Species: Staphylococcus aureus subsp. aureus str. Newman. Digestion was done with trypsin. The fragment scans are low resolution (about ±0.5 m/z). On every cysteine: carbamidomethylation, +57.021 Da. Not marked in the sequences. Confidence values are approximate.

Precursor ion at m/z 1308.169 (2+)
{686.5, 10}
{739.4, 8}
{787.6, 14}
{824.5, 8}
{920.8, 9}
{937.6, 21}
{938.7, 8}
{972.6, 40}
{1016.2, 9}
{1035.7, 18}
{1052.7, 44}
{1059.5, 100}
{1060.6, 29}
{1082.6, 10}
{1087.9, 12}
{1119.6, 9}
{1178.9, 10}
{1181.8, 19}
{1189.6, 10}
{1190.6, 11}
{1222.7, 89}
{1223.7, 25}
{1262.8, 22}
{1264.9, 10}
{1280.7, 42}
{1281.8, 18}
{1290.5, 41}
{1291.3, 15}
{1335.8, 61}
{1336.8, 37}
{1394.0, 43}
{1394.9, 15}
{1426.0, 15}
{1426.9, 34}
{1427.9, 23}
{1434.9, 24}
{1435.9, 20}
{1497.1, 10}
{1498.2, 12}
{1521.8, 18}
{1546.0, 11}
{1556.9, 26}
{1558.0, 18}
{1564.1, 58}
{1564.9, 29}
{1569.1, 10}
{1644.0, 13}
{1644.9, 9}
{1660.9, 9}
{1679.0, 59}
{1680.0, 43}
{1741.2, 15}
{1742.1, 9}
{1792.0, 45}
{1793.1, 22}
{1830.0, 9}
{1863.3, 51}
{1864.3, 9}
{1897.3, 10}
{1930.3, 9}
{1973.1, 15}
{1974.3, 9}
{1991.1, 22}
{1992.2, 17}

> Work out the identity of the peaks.
686.5 y6; 787.6 y7; 824.5 b7; 937.6 b8; 938.7 b8 13C; 972.6 y9; 1035.7 b9-NH3; 1052.7 b9 or y19++; 1059.5 y10; 1060.6 y10 13C; 1181.8 b10; 1222.7 y11; 1223.7 y11 13C; 1262.8 b11-H2O; 1280.7 b11; 1281.8 b11 13C; 1335.8 y12; 1336.8 y12 13C; 1394.0 b12; 1394.9 b12 13C; 1434.9 y13; 1435.9 y13 13C; 1556.9 b13; 1558.0 b13 13C; 1564.1 y14; 1564.9 y14 13C; 1644.0 b14; 1644.9 b14 13C; 1679.0 y15; 1680.0 y15 13C; 1792.0 y16; 1793.1 y16 13C; 1863.3 y17; 1864.3 y17 13C; 1973.1 y18-H2O; 1991.1 y18; 1992.2 y18 13C

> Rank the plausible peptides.
K[Label:13C(6)15N(2)]CQSLQAIDEVLYSGQTGMLSLR[Label:13C(6)15N(4)] (99%)

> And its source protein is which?
homocysteine desulfhydrase (NWMN_0351, A0A0H3KEB2), residues 260 to 282.

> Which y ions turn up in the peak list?
y6, y7, y9, y10, y11, y12, y13, y14, y15, y16, y17 and y18.

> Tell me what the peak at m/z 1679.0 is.
m/z 1679.0 is assigned as y15, that is, the last 15 residues (DEVLYSGQTGMLSLR), charge 1+.